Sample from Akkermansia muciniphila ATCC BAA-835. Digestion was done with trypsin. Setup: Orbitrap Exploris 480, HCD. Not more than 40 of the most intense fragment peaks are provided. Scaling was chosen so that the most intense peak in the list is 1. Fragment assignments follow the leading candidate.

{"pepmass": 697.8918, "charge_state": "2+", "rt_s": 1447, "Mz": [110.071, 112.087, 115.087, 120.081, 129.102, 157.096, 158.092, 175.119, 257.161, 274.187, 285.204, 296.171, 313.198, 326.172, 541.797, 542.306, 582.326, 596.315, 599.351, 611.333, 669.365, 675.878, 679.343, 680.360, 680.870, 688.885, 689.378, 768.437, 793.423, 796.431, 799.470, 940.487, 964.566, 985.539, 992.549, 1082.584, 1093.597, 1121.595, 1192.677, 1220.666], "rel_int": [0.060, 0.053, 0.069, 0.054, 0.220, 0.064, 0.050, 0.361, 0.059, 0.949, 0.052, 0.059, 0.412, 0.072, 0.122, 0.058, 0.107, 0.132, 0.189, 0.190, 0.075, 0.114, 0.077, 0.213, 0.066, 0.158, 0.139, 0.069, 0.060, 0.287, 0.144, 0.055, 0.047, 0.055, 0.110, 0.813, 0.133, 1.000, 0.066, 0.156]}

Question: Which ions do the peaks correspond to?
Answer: 1121.60 b11, 274.19 y2, 1082.58 y10, 313.20 b3, 175.12 y1, 796.43 b8, 129.10 a2, 611.33 y11-NH3 2+, 599.35 y5, 688.89 precursor-H2O 2+, 1220.67 b12, 799.47 y7, 689.38 precursor-NH3 2+, 1093.60 a11, 596.32 b6, 541.80 y10 2+, 992.55 b10, 582.33 y5-NH3, 326.17 int(PVE), 768.44 a8, 1192.68 a12, 157.10 b2, 257.16 y2-NH3, 296.17 b3-NH3, 985.54 y9, 112.09 R-NH3 immonium, 285.20 a3, 158.09 y1-NH3

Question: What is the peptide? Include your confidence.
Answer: GVRPGETVPVEVR, firm

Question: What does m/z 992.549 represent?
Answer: m/z 992.549 represents b10, namely the first 10 residues (GVRPGETVPV), charge 1+.

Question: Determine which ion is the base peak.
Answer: Ion: b11. m/z: 1121.595. Corresponds to the first 11 residues (GVRPGETVPVE), charge 1+.